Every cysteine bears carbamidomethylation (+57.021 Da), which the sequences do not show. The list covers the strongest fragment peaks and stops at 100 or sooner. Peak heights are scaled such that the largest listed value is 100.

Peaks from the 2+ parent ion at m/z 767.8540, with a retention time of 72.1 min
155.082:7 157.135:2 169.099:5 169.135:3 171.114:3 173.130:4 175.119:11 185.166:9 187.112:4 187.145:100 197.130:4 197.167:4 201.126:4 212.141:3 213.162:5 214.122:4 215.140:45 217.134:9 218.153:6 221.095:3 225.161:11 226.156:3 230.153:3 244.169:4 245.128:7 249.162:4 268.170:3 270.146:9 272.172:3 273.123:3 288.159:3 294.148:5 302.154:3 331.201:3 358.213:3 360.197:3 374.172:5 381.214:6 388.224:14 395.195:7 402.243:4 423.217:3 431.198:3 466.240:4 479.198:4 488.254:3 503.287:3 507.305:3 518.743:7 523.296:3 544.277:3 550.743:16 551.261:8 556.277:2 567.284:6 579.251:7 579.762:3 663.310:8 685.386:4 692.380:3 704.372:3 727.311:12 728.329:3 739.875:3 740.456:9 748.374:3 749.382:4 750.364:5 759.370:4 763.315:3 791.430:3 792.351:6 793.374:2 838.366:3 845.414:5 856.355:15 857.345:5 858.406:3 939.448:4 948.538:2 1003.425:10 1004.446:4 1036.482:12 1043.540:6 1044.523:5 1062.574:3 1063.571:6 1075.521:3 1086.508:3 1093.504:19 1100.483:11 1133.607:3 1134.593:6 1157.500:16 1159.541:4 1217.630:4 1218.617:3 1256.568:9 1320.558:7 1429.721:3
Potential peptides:
* TLYGPFECTATM(ox)K [99%]
Chemical formula: C67H103N15O22S2
Monoisotopic mass: 1533.6844 Da
Precursor mass error: +5.9 ppm
Intensity explained: 50%
Observed mass: 1533.693 Da
Peaks accounted for: a2 187.15; b2 215.14; y10-CH4SO 1093.50; y10 1157.50; y9²⁺ 550.74; y7 856.36; y6 727.31; y9-CH4SO 1036.48; y9 1100.48; y8 1003.43; y11-CH4SO 1256.57; y6-CH4SO 663.31; y9-CH4SO²⁺ 518.74; y11 1320.56; y3 395.20; y10²⁺ 579.25; y5 567.28; y2 294.15; int PFE 374.17; b2-H2O 197.13; y4 466.24; b3-H2O 360.20; y2-CH4SO 230.15; y5-CH4SO 503.29; y3-CH4SO 331.20

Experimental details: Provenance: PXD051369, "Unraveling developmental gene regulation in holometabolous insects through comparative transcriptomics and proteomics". The sample is from Bombyx mori. Sample details: material: whole animal; time: pupa, day 3 post-pupation; stage: pupa. The digest was prepared with trypsin. Data were collected with HCD fragmentation on Orbitrap Exploris 480.